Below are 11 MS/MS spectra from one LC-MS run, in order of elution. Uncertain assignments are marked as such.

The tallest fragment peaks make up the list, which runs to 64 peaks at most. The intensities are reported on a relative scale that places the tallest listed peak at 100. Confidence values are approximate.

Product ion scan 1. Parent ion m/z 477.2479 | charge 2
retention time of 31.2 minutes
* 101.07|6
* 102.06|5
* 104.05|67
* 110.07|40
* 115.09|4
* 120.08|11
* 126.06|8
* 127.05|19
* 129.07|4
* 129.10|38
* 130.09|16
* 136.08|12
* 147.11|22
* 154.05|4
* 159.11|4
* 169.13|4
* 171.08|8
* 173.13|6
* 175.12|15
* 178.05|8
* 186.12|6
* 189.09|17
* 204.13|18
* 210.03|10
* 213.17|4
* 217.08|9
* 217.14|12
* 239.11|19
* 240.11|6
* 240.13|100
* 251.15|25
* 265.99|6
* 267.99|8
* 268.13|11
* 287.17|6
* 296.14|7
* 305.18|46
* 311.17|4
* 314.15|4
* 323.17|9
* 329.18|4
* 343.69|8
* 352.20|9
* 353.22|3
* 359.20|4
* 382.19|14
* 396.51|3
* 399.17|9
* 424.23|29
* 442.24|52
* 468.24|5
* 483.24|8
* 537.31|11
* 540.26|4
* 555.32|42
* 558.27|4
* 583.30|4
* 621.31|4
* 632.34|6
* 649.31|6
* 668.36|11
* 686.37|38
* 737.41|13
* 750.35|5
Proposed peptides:
1. N(-17.03)GLMLHTGK: 0.70
Fragment matches: 147.11 is y1, 204.13 is y2, 305.18 is y3, 442.24 is y4, 555.32 is y5, 686.37 is y6, 343.69 is y6++, 268.13 is b3, 399.17 is b4, 649.31 is b6, 129.10 is y1-H2O, 130.09 is y1-NH3, 186.12 is y2-H2O, 287.17 is y3-H2O, 424.23 is y4-H2O, 537.31 is y5-H2O, 668.36 is y6-H2O, 127.05 is a2, 240.13 is a3, 621.31 is a6, 468.24 is precursor-H2O++, 239.11 is int HT, 251.15 is int LH, 296.14 is int HTG, 352.20 is int LHT, 382.19 is int MLH, 483.24 is int MLHT, 104.05 is imm. M, 110.07 is imm. H

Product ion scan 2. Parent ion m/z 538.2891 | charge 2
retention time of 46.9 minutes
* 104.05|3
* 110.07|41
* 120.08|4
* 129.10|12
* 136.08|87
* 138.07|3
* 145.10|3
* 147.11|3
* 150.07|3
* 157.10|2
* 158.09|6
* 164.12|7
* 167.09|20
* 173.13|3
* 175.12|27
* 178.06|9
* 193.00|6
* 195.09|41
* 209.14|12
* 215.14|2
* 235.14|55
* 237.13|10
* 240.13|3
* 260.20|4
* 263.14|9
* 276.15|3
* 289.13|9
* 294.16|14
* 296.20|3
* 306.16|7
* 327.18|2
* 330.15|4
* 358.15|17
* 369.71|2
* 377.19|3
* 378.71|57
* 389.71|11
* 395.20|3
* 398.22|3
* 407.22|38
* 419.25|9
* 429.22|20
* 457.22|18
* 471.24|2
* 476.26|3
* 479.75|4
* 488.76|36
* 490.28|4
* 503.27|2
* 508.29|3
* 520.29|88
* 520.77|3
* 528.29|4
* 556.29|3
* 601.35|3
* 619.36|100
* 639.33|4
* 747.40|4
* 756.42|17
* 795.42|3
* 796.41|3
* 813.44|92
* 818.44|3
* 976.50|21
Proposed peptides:
1. VYGHVTLMR: 0.99
Fragment matches: 175.12 is y1, 306.16 is y2, 419.25 is y3, 520.29 is y4, 619.36 is y5, 756.42 is y6, 378.71 is y6++, 813.44 is y7, 407.22 is y7++, 976.50 is y8, 488.76 is y8++, 263.14 is b2, 457.22 is b4, 556.29 is b5, 158.09 is y1-NH3, 289.13 is y2-NH3, 503.27 is y4-NH3, 601.35 is y5-H2O, 369.71 is y6-H2O++, 795.42 is y7-H2O, 796.41 is y7-NH3, 398.22 is y7-H2O++, 479.75 is y8-H2O++, 639.33 is b6-H2O, 235.14 is a2, 429.22 is a4, 528.29 is a5, 167.09 is int GH-CO, 195.09 is int GH, 209.14 is int HV-CO, 215.14 is int TL, 237.13 is int HV, 294.16 is int GHV, 358.15 is int YGH, 395.20 is int GHVT, 104.05 is imm. M, 110.07 is imm. H, 136.08 is imm. Y

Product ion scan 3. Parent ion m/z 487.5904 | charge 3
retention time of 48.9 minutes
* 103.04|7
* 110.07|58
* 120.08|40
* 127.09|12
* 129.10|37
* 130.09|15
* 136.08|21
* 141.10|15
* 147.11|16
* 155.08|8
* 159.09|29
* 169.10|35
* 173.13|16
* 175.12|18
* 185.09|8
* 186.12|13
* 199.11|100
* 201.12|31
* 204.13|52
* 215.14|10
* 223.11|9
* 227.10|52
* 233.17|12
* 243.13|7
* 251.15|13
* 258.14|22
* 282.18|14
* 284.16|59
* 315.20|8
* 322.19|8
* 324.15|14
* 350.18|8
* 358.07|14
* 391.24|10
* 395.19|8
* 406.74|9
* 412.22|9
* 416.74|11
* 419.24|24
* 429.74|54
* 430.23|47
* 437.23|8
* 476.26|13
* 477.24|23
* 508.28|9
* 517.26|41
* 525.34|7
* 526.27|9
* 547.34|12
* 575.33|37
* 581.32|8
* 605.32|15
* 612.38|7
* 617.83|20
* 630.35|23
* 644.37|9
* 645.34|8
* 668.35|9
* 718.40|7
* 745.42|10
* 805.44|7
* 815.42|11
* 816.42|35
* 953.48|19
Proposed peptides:
1. PEPAIHWISPEGK: 0.99
Fragment matches: 147.11 is y1, 204.13 is y2, 430.23 is y4, 517.26 is y5, 630.35 is y6, 816.42 is y7, 953.48 is y8, 477.24 is y8++, 617.83 is y11++, 227.10 is b2, 395.19 is b4, 508.28 is b5, 645.34 is b6, 129.10 is y1-H2O, 130.09 is y1-NH3, 186.12 is y2-H2O, 412.22 is y4-H2O, 199.11 is a2, 141.10 is int PA-CO, 169.10 is int PA, 173.13 is int IS-CO, 185.09 is int SP, 201.12 is int IS, 251.15 is int IH, 282.18 is int PAI, 322.19 is int AIH, 324.15 is int HW, 419.24 is int PAIH, 437.23 is int IHW, 605.32 is int PAIHW, 718.40 is int PAIHWI, 110.07 is imm. H, 159.09 is imm. W

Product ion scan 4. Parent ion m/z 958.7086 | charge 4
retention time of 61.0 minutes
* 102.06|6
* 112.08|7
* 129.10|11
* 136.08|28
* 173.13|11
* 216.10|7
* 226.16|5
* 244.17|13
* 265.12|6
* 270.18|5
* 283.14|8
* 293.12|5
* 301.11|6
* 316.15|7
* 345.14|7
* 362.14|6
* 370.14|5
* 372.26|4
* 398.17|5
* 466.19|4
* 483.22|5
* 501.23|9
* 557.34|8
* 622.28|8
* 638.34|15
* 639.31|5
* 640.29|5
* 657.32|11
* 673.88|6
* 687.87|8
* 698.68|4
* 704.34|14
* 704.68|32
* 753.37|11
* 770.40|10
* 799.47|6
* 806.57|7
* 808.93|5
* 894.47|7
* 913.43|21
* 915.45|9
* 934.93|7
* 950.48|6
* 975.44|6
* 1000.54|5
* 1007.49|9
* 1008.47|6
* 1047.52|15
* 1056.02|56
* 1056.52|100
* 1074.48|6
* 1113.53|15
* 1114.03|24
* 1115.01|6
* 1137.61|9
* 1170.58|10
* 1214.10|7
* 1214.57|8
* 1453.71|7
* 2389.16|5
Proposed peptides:
1. ANDSLK(+27.99)LSQEYESIDPGQQFTWEHSNLEANKPK: 0.40
Fragment matches: 244.17 is y2, 372.26 is y3, 557.34 is y5, 799.47 is y7, 1000.54 is y9, 1137.61 is y10, 1007.49 is y17++, 1056.02 is y18++, 704.34 is y18+++, 1113.53 is y19++, 301.11 is b3, 501.23 is b5, 657.32 is b6, 770.40 is b7, 639.31 is b11++, 129.10 is y1-H2O, 226.16 is y2-H2O, 1047.52 is y18-NH3++, 370.14 is b4-H2O, 483.22 is b5-H2O, 640.29 is b6-NH3, 753.37 is b7-NH3, 283.14 is int PGQ, 316.15 is int DSL, 345.14 is int SQE, 398.17 is int DPGQ, 102.06 is imm. E, 136.08 is imm. Y, 704.68 is y18+++ isotope, 1056.52 is y18++ isotope, 1114.03 is y19++ isotope

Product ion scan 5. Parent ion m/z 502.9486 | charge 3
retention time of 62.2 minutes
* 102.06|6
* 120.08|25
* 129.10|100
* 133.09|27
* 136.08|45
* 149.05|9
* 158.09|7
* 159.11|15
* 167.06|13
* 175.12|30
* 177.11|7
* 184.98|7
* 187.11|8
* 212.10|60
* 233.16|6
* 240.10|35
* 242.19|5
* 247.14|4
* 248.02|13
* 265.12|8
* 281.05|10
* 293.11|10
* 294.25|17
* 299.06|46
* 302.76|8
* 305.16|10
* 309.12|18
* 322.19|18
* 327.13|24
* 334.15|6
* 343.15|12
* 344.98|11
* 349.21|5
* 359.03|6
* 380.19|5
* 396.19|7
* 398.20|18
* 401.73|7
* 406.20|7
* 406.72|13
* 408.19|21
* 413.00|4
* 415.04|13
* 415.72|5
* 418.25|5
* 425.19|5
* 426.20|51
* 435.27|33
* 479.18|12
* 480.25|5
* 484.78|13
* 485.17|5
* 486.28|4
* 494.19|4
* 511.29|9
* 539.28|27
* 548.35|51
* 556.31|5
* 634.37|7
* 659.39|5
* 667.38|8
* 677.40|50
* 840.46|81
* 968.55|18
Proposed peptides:
1. QE(-18.01)SVIKYELLFR: 0.85
Fragment matches: 175.12 is y1, 322.19 is y2, 435.27 is y3, 548.35 is y4, 677.40 is y5, 840.46 is y6, 968.55 is y7, 484.78 is y7++, 634.37 is y10++, 240.10 is b2, 327.13 is b3, 426.20 is b4, 539.28 is b5, 667.38 is b6, 415.72 is b7++, 480.25 is b8++, 158.09 is y1-NH3, 305.16 is y2-NH3, 418.25 is y3-NH3, 659.39 is y5-H2O, 309.12 is b3-H2O, 408.19 is b4-H2O, 406.72 is b7-H2O++, 212.10 is a2, 398.20 is a4, 511.29 is a5, 159.11 is int SV-CO, 187.11 is int SV, 242.19 is int IK, 265.12 is int YE-CO, 293.11 is int YE, 406.20 is int YEL, 102.06 is imm. E, 120.08 is imm. F, 136.08 is imm. Y

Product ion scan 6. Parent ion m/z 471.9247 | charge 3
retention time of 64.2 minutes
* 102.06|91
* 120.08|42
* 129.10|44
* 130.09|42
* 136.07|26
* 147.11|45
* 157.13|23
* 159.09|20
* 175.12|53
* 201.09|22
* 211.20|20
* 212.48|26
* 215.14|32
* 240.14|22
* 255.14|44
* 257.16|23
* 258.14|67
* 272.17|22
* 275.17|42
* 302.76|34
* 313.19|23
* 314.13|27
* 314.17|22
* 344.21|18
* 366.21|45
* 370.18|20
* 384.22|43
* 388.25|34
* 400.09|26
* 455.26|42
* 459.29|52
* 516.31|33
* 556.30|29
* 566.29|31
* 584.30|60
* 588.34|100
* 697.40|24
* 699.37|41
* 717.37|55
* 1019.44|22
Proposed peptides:
1. (+27.99)-NKLAELEEALQK: 0.90
Fragment matches: 147.11 is y1, 275.17 is y2, 388.25 is y3, 459.29 is y4, 588.34 is y5, 717.37 is y6, 136.07 is b2++, 384.22 is b3, 455.26 is b4, 584.30 is b5, 697.40 is b6, 129.10 is y1-H2O, 130.09 is y1-NH3, 257.16 is y2-H2O, 258.14 is y2-NH3, 699.37 is y6-H2O, 366.21 is b3-H2O, 566.29 is b5-H2O, 201.09 is int AE, 313.19 is int ALQ, 314.17 is int LAE, 102.06 is imm. E

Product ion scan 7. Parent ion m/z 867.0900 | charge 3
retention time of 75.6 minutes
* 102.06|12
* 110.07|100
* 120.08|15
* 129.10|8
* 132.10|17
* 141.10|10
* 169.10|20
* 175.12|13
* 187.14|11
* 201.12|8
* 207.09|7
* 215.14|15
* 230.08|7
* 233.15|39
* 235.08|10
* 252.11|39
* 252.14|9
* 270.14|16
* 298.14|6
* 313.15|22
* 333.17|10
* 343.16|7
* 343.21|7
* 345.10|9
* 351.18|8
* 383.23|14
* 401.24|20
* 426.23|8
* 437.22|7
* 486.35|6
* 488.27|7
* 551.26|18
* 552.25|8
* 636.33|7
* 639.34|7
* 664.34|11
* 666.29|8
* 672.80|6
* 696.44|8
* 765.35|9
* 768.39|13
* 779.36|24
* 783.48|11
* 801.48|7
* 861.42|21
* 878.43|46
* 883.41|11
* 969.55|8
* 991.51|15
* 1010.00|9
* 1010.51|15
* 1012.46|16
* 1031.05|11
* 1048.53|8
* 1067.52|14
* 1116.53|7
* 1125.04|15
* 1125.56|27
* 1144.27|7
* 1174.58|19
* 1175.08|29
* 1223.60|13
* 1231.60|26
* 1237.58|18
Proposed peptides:
1. HNVDDSLLTTVGSLLEDETYTVR, carrying a sodium ion in place of a proton (+21.982 Da) at an undetermined site: 0.40
Fragment matches: 175.12 is y1, 639.34 is y5, 768.39 is y6, 883.41 is y7, 1012.46 is y8, 1125.56 is y9, 1067.52 is y19++, 1125.04 is y20++, 1174.58 is y21++, 1231.60 is y22++, 252.11 is b2, 351.18 is b3, 1116.53 is y20-NH3++, 235.08 is b2-NH3, 333.17 is b3-H2O, 672.80 is b13-NH3++, 861.42 is precursor-NH3+++, 102.06 is imm. E, 110.07 is imm. H, 1175.08 is y21++ isotope

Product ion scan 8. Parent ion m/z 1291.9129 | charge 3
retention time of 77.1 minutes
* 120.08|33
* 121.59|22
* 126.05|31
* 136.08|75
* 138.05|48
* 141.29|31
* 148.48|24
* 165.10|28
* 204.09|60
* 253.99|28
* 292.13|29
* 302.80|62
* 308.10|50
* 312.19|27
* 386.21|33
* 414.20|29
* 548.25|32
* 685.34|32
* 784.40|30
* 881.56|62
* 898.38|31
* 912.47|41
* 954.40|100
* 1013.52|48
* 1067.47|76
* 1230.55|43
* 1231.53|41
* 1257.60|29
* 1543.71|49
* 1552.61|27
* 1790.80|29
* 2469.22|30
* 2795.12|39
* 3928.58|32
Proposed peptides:
1. TQRPAMVQTEDEYQFC(+57.02)FQAALEYLGSFDH(+57.02)YAT: 0.35
Fragment matches: 548.25 is y4, 954.40 is y8, 1067.47 is y9, 1230.55 is y10, 1543.71 is y13, 386.21 is b3, 685.34 is b6, 784.40 is b7, 912.47 is b8, 1013.52 is b9, 1257.60 is b11, 292.13 is int YQ, 308.10 is int FC(+57.02), 120.08 is imm. F, 136.08 is imm. Y

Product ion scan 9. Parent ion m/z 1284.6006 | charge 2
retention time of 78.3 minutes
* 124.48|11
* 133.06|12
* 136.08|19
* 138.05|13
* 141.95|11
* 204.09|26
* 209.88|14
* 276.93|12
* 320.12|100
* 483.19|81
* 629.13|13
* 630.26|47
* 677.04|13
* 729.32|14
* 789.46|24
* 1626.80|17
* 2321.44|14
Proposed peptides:
1. (+27.99)-YQYFVVDPMAEYNMPQYILR: 0.40
Fragment matches: 789.46 is y6, 320.12 is b2, 483.19 is b3, 630.26 is b4, 729.32 is b5, 136.08 is imm. Y

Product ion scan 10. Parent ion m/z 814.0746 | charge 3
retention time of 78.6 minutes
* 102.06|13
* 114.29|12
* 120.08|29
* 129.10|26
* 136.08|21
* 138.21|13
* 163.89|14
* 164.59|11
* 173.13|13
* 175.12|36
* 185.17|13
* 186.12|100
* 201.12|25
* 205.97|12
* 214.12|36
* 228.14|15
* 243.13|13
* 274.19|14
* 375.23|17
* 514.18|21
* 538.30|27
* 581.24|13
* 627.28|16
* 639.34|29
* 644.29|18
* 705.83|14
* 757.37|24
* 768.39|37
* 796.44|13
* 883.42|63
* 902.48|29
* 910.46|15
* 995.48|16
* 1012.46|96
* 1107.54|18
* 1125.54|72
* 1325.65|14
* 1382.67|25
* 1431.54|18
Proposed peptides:
1. NVDDSLLTTVGSLLEDETYTVR: 0.99
Fragment matches: 175.12 is y1, 274.19 is y2, 375.23 is y3, 538.30 is y4, 639.34 is y5, 768.39 is y6, 883.42 is y7, 1012.46 is y8, 1125.54 is y9, 1325.65 is y11, 1382.67 is y12, 214.12 is b2, 644.29 is b6, 757.37 is b7, 1107.54 is y9-H2O, 514.18 is b5-NH3, 186.12 is a2, 173.13 is int SL-CO, 201.12 is int SL, 243.13 is int LE, 102.06 is imm. E, 136.08 is imm. Y

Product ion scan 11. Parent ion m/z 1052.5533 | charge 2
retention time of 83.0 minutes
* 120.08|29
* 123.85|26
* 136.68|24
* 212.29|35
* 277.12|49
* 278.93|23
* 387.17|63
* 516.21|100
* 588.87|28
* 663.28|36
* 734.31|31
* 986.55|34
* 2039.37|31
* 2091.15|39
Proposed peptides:
1. (-18.01)-EQFEFALTAVAEEVNAILK: 0.40
Fragment matches: 986.55 is y9, 387.17 is b3, 516.21 is b4, 663.28 is b5, 734.31 is b6, 277.12 is int FE, 120.08 is imm. F

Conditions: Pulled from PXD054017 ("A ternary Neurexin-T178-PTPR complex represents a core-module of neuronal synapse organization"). Species in the dataset: Mus musculus and Rattus norvegicus. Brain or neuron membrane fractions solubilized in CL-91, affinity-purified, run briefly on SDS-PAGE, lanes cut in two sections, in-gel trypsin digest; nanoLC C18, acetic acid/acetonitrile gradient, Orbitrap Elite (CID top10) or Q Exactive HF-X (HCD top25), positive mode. Digestion was done with trypsin.